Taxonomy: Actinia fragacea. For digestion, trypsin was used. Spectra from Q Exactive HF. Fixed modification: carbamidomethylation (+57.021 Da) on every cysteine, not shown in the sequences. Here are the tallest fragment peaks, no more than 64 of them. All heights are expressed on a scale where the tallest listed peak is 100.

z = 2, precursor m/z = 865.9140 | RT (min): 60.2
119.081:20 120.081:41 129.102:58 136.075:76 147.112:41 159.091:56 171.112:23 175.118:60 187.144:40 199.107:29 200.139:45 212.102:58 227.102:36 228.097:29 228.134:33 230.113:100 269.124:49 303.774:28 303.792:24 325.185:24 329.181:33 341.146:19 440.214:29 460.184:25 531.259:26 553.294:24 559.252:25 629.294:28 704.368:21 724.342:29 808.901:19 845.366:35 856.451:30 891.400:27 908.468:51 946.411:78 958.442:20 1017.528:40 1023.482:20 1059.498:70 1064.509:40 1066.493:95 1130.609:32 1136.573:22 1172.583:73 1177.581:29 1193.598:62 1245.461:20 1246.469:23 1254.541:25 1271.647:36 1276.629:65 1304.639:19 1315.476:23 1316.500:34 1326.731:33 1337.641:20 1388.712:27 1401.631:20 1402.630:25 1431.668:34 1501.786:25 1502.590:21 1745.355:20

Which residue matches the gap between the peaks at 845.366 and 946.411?
The separation is 101.045, consistent with threonine (T) at residue mass 101.048.

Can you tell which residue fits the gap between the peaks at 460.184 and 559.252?
The separation is 99.068, consistent with valine (V) at residue mass 99.068.

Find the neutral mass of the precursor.
1729.813 Da, where the mass equals 2 times (m/z − 1.00728).

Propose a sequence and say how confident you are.
TPTCVLLTSEGDFYK - strong, 90%

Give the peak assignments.
y8 946.411 | Y immonium 136.075 | y10 1172.583 | y9 1059.498 | y1-18 129.102 | F immonium 120.081 | y1 147.112 | y11 1271.647 | y7 845.366 | y12 1431.668 | b2 199.107 | y3-17 440.214 | y5 629.294 | a5 531.259 | b4 460.184 | b5 559.252 | a2 171.112

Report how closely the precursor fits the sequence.
-5.7 ppm, based on a calculated m/z of 865.9189.